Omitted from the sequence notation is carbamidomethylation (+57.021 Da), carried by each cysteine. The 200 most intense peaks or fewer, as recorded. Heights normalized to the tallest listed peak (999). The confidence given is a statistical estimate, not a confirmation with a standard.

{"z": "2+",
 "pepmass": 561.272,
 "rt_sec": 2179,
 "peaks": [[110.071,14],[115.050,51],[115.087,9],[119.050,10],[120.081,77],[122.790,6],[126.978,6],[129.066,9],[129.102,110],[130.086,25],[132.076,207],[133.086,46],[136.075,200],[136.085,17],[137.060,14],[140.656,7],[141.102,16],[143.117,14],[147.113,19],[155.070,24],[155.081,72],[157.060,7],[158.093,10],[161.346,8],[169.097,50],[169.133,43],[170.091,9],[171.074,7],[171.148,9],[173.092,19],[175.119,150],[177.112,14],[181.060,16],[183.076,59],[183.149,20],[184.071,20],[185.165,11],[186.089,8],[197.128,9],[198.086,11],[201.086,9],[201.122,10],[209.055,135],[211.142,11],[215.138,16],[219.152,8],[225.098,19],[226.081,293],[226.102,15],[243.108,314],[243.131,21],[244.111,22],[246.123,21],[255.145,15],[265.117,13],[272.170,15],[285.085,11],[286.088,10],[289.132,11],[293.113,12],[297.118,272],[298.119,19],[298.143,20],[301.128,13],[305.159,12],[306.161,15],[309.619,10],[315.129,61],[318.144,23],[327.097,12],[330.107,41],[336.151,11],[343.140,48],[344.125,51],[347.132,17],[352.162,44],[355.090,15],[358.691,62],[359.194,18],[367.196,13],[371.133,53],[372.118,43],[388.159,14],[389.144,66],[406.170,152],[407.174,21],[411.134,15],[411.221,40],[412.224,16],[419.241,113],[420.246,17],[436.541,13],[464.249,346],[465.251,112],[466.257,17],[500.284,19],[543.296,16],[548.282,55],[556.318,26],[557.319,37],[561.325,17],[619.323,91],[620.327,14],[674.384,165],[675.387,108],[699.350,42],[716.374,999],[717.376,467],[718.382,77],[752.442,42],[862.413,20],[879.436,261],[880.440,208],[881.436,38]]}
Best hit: NQYPAELMR
Probability correct: 99%
Mods: none; Matched intensity: 58%; Backbone bonds with an ion: 7 of 8; From protein: DNA replication licensing factor MCM7 (MCM7, P33993); Location: 124-132; Taxon: Homo sapiens; Precursor neutral mass: 1120.529 Da; Order not shown by the fragments: N1-Q2
Identified fragments: 136.075 [imm(Y)], 141.102 [internal PA-CO], 158.093 [y1-NH3], 169.097 [internal PA], 173.092 [internal AE-CO], 175.119 [y1], 183.076 [internal AE-H2O], 201.086 [internal AE], 215.138 [internal EL-CO], 225.098 [b2-H2O], 226.081 [b2-NH3], 243.108 [b2], 243.131 [internal EL], 244.111 [b2 M+1], 289.132 [y2-NH3], 306.161 [y2], 358.691 [y6²⁺], 359.194 [y6²⁺ M+1], 388.159 [b3-H2O], 389.144 [b3-NH3], 406.170 [b3], 407.174 [b3 M+1], 411.221 [internal PAEL], 412.224 [internal PAEL M+1], 419.241 [y3], 420.246 [y3 M+1], 548.282 [y4], 619.323 [y5], 620.327 [y5 M+1], 699.350 [y6-NH3], 716.374 [y6], 717.376 [y6 M+1], 718.382 [y6 M+2], 862.413 [y7-NH3], 879.436 [y7], 880.440 [y7 M+1], 881.436 [y7 M+2]

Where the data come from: Sample species: Homo sapiens. Ions fragmented via HCD.